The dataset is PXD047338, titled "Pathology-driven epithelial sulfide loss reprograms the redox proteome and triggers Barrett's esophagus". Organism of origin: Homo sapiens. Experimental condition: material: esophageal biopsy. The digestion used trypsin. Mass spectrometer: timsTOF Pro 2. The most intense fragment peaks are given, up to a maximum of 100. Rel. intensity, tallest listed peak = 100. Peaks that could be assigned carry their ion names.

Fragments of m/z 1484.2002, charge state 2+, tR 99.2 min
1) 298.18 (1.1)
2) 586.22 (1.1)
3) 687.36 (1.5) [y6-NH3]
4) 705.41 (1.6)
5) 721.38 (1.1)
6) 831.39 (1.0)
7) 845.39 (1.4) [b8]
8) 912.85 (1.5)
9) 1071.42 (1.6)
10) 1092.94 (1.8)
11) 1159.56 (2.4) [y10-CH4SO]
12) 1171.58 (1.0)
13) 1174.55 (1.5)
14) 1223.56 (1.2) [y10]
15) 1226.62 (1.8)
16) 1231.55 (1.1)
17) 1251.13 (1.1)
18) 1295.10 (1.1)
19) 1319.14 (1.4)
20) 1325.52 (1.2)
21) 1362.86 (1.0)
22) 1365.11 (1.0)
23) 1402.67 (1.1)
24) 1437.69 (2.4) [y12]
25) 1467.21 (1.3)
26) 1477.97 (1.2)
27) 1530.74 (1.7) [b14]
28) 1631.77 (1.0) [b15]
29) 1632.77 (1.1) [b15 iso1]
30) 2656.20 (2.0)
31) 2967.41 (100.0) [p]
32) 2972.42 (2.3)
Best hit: LSQTSNVDKEEEAVTIEM[+15.9949]NEPVQLTF
Chance of being right: 0.50
Not ruled out: LSQTSNVDKEEEAVTIEMNEP[+15.9949]VQLTF, 0.10
The doubt is over which residue is modified.
Precursor neutral mass: 2966.386 Da